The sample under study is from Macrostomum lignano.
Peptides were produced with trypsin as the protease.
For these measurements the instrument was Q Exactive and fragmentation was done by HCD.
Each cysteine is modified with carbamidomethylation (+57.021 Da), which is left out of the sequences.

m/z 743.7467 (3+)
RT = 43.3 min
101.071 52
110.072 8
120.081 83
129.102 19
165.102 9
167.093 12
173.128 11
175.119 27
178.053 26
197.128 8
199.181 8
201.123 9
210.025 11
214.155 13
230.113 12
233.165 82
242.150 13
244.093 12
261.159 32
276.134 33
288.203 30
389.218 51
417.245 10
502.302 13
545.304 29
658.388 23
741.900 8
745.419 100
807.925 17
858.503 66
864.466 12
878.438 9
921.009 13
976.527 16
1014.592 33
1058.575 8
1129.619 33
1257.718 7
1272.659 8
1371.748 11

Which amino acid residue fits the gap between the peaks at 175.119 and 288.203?
Observed 113.084, residue mass 113.084, matched to leucine or isoleucine (L/I).

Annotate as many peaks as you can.
745.419 → y_6
120.081 → imm(F)
233.165 → a_2
858.503 → y_7
101.071 → imm(Q)
389.218 → b_3
1129.619 → y_10
1014.592 → y_9
276.134 → int. FQ
261.159 → b_2
288.203 → y_2
545.304 → y_4
175.119 → y_1
658.388 → y_5
807.925 → y_14^2
976.527 → y_17-NH3^2
214.155 → int. QL-CO
502.302 → b_4
921.009 → y_16^2
242.150 → int. QL
864.466 → y_15^2
244.093 → int. DQ
173.128 → int. IS-CO
417.245 → y_3
201.123 → int. IS
741.900 → y_13-NH3^2
1058.575 → y_18^2
1272.659 → b_11
1257.718 → y_11

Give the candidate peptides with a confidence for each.
IFQLLDQNKDGVISLQELR - very high

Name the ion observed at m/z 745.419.
You are looking at y_6 at m/z 745.419, which corresponds to the last 6 residues (SLQELR), charge 1+.

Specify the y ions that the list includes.
y1, y2, y3, y4, y5, y6, y7, y9, y10, y11, y14, y15, y16 and y18.

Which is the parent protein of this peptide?
EF-hand domain-containing protein (BOX15_Mlig030782g1, A0A267H1V9), residues 87 to 105.